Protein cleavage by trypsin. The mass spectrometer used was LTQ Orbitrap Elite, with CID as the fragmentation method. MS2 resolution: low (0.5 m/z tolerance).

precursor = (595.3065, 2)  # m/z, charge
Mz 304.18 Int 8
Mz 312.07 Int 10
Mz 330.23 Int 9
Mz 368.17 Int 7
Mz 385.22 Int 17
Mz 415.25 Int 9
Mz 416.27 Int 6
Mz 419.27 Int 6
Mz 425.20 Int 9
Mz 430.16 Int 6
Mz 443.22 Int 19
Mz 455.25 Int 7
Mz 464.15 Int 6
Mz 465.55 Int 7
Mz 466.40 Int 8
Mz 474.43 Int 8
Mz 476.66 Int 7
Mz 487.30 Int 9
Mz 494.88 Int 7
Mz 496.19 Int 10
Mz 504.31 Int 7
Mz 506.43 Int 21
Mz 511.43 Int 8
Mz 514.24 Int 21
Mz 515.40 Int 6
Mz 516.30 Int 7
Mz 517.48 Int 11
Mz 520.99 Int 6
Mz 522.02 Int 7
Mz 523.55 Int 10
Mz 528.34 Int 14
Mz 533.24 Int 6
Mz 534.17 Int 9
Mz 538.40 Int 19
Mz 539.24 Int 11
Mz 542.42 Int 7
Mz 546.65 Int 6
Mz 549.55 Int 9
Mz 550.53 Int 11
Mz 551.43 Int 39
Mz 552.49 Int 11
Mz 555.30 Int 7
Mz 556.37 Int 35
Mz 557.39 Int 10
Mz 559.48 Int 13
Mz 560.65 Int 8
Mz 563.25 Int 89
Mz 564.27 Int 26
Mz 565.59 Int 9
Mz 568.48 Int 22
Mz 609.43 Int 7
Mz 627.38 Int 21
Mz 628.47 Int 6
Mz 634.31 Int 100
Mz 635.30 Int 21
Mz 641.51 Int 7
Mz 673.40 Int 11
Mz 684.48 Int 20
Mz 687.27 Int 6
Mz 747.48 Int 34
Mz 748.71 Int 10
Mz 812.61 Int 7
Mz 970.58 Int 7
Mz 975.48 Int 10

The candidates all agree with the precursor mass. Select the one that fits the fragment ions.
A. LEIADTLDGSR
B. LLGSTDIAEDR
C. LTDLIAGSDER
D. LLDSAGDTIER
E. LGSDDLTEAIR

Selected: C, LTDLIAGSDER. For the b and y ions, the match counts are 3 for A, 2 for B, 13 for C, 4 for D and 2 for E.

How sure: 99%
Peak assignments:
* 304.18 = y2
* 330.23 = b3
* 415.25 = a4
* 419.27 = y3
* 425.20 = b4-H2O
* 443.22 = b4
* 528.34 = a5
* 538.40 = b5-H2O
* 556.37 = b5
* 557.39 = b5 isotope
* 563.25 = y5
* 564.27 = y5 isotope
* 609.43 = b6-H2O
* 627.38 = b6
* 628.47 = b6 isotope
* 634.31 = y6
* 635.30 = y6 isotope
* 684.48 = b7
* 747.48 = y7
* 975.48 = y9